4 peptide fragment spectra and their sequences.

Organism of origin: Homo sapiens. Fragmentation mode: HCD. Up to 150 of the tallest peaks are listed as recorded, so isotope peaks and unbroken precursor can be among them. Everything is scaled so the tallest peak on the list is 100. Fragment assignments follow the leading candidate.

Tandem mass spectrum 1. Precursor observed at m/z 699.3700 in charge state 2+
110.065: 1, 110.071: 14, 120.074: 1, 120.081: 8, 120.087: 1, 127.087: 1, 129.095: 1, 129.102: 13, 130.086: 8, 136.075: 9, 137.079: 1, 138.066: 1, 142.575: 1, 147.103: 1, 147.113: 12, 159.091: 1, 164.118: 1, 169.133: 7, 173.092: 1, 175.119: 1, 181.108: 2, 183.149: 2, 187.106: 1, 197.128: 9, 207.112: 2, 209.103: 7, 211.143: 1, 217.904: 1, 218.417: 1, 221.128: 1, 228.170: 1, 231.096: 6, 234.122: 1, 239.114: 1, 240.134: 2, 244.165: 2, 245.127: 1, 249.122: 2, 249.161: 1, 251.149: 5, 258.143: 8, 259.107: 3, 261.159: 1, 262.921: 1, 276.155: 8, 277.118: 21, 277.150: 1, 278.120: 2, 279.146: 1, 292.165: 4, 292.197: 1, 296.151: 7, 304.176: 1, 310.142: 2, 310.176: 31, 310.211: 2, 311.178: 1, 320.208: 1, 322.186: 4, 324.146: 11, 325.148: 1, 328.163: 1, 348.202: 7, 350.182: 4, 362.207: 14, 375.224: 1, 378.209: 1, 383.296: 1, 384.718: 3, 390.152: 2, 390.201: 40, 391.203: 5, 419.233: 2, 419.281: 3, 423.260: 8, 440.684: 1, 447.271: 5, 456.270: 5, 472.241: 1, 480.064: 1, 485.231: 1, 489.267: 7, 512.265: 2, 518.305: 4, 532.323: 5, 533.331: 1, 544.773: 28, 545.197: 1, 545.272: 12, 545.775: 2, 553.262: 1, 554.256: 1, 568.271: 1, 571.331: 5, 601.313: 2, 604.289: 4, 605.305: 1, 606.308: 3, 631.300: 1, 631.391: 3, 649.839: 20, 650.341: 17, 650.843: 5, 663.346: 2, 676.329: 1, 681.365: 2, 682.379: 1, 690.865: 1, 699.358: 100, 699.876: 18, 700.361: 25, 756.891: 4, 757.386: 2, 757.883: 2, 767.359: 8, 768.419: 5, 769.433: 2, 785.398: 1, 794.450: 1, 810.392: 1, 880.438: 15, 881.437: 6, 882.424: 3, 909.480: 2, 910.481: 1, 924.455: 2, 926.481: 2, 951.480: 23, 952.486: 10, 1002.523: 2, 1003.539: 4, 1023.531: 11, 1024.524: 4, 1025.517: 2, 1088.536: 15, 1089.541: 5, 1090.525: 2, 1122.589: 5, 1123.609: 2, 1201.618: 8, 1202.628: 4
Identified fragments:
y1	147.113
y2	276.155
y3	375.224
y4	489.267
y5	604.289
y6	767.359
y7	880.438
y8	951.480
y9	1088.536
y9 2+	544.773
y10	1201.618
y10 2+	601.313
y11 2+	649.839
b2	197.128
b3	310.211
b4	447.271
b5	518.305
b6	631.391
b7	794.450
b8	909.480
b9	1023.531
b9 2+	512.265
b10	1122.589
y1-H2O	129.102
y1-NH3	130.086
y2-H2O	258.143
y4-NH3	472.241
b3-H2O	292.197
a2	169.133
p-NH3 2+	690.865
int. HA-CO	181.108
int. PL-CO	183.149
int. HA	209.103
int. PL	211.143
int. LH	251.149
int. LHA	322.186
int. PLH	348.202
int. PLHAL	532.323
H immonium	110.071
Y immonium	136.075
Y immonium M+1	137.079
int. PLHAL M+1	533.331
y9 2+ M+1	545.272
y9 2+ M+2	545.775
y11 2+ M+1	650.341
y11 2+ M+2	650.843
y7 M+1	881.437
b8 M+1	910.481
y8 M+1	952.486
y9 M+1	1089.541
y10 M+1	1202.628
Top candidate: VPLHALYDNVEK
Match probability: 90%

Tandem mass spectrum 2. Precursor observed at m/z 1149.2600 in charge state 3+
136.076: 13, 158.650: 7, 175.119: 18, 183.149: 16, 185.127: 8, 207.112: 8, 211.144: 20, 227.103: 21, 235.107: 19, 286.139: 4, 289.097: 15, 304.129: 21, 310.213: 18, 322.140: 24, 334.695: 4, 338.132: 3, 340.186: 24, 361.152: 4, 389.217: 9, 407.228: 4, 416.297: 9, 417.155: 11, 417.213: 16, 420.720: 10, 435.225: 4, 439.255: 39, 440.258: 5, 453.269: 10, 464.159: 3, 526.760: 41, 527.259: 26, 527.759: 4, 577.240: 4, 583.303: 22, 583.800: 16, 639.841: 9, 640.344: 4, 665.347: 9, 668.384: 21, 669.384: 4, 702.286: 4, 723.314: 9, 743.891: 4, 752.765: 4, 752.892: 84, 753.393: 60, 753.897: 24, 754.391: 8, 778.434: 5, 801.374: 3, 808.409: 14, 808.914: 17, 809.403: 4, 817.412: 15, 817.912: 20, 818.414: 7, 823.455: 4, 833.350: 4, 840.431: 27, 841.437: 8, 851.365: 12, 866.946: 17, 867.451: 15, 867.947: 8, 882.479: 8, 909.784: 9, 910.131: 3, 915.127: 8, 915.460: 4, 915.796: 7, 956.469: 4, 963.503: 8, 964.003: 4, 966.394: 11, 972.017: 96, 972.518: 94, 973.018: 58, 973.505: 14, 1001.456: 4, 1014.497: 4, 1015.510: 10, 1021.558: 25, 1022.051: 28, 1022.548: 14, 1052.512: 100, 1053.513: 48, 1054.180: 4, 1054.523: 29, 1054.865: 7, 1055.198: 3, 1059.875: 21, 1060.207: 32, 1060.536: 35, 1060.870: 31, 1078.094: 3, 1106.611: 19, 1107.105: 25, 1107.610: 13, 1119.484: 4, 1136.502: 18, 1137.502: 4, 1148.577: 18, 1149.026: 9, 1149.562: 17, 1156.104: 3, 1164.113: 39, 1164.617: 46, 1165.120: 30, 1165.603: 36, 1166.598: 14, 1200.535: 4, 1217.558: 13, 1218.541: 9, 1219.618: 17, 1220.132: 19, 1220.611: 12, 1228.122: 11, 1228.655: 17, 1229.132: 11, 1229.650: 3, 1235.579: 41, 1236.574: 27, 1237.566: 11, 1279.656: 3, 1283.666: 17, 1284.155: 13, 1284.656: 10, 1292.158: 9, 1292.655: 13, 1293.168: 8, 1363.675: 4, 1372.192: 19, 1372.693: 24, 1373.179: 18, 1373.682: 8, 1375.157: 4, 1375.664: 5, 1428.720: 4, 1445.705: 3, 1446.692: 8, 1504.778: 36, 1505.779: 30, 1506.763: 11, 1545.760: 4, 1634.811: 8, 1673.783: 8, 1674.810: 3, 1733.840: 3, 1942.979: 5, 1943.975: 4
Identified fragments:
y1	175.119
y3	416.297
y5	668.384
y5 2+	334.695
y7	840.431
y7 2+	420.720
y9	1052.512
y9 2+	526.760
y10	1165.603
y10 2+	583.303
y11 2+	639.841
y13	1504.778
y13 2+	752.892
y14 2+	817.412
y15 2+	866.946
y17 2+	972.017
y18 2+	1021.558
y19 2+	1078.094
y20 2+	1106.611
y13-H2O 2+	743.891
y14-H2O 2+	808.409
y17-NH3 2+	963.503
int. PI-CO	183.149
int. YA-CO	207.112
int. PI	211.144
int. EP	227.103
int. YA	235.107
int. C[Carbamidomethyl]Q	289.097
int. YAS-H2O	304.129
int. IVP	310.213
int. YAS	322.140
int. PEI	340.186
int. SIC[Carbamidomethyl]	361.152
int. C[Carbamidomethyl]QQ	417.155
int. YASI	435.225
int. PIVE	439.255
int. PEIL	453.269
int. PIVEPE	665.347
Y immonium	136.076
int. PIVE M+1	440.258
y9 2+ M+1	527.259
y9 2+ M+2	527.759
y10 2+ M+1	583.800
y11 2+ M+1	640.344
y5 M+1	669.384
y13 2+ M+1	753.393
y13 2+ M+2	753.897
y14-H2O 2+ M+1	808.914
y14 2+ M+1	817.912
y14 2+ M+2	818.414
y7 M+1	841.437
y15 2+ M+1	867.451
y15 2+ M+2	867.947
y17-NH3 2+ M+1	964.003
y17 2+ M+1	972.518
y17 2+ M+2	973.018
y18 2+ M+1	1022.051
y18 2+ M+2	1022.548
y9 M+1	1053.513
y9 M+2	1054.523
y20 2+ M+1	1107.105
y20 2+ M+2	1107.610
y10 M+1	1166.598
y13 M+1	1505.779
Top candidate: [Acetyl]-ARYASIC[Carbamidomethyl]QQNGIVPIVEPEILPDGDHDLKR
Match probability: 90%

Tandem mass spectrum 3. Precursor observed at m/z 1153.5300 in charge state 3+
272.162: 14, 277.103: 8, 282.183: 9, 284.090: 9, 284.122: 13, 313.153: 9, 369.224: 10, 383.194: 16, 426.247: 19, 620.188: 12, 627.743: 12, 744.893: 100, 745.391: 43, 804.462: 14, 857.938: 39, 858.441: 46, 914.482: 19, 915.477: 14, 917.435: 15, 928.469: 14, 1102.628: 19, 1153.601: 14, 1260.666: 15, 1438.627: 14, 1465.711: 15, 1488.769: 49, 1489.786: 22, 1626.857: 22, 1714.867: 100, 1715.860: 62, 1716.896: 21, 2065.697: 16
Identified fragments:
y3	369.224
y4	426.247
y12	1260.666
y14	1488.769
y14 2+	744.893
y16	1714.867
y16 2+	857.938
y17 2+	914.482
y14 2+ M+1	745.391
y16 2+ M+1	858.441
y16 M+1	1715.860
Top candidate: [Acetyl]-DSDDQWGEYSC[Carbamidomethyl]VFLPEPMGTANIQLHGPPR
Match probability: 90%

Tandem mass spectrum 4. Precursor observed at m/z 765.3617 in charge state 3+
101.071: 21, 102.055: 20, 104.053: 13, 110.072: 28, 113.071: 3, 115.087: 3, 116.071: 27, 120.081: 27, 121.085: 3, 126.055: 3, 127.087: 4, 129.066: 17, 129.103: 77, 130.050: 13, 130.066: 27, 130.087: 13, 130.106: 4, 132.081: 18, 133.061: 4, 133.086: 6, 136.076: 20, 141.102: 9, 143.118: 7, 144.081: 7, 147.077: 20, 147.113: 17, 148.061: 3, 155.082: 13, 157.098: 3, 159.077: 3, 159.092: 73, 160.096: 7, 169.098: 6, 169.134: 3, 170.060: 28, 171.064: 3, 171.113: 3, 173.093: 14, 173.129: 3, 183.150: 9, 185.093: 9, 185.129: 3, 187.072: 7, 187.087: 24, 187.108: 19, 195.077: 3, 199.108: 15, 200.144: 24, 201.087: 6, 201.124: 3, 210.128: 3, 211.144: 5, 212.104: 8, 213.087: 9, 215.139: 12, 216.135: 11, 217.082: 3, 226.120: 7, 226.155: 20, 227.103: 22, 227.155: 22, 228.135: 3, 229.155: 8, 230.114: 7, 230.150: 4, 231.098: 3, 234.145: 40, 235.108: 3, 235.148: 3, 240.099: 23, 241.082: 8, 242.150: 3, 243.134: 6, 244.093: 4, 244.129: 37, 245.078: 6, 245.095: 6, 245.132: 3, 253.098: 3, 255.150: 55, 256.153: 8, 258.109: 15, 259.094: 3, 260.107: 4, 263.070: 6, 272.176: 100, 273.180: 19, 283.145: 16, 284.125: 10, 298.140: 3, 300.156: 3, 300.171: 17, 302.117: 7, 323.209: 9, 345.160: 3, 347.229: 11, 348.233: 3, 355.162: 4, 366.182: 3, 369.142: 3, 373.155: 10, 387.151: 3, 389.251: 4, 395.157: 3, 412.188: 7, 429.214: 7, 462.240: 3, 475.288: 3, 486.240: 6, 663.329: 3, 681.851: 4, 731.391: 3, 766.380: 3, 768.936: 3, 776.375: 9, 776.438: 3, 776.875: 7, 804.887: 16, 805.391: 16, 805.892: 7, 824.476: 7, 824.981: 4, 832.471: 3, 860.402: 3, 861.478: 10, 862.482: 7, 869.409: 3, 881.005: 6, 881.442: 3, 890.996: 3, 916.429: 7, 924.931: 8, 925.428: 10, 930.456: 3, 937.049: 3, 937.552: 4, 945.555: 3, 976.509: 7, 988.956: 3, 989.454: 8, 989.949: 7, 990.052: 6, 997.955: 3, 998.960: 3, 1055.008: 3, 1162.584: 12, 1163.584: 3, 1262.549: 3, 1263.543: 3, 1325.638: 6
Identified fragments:
y1	147.113
y2	234.145
y3	347.229
y4	475.288
y7	861.478
y8	976.509
y9	1162.584
y10	1325.638
y10 2+	663.329
y12 2+	776.375
y13 2+	804.887
y14 2+	869.409
y16 2+	997.955
b2	300.171
b3	429.214
y1-H2O	129.103
y1-NH3	130.087
y2-H2O	216.135
y14-H2O 2+	860.402
y15-NH3 2+	924.931
y16-H2O 2+	988.956
y16-NH3 2+	989.454
a2	272.176
int. EGP	284.125
int. EQE-H2O	369.142
int. EQE	387.151
Q immonium	101.071
E immonium	102.055
Y immonium	136.076
W immonium	159.092
W immonium M+1	160.096
y2 M+1	235.148
a2 M+1	273.180
y3 M+1	348.233
y12 2+ M+1	776.875
y13 2+ M+1	805.391
y13 2+ M+2	805.892
y7 M+1	862.482
y15-NH3 2+ M+1	925.428
y16-NH3 2+ M+1	989.949
y9 M+1	1163.584
Top candidate: WIEQEGPEYWDRETQISK
Match probability: 99%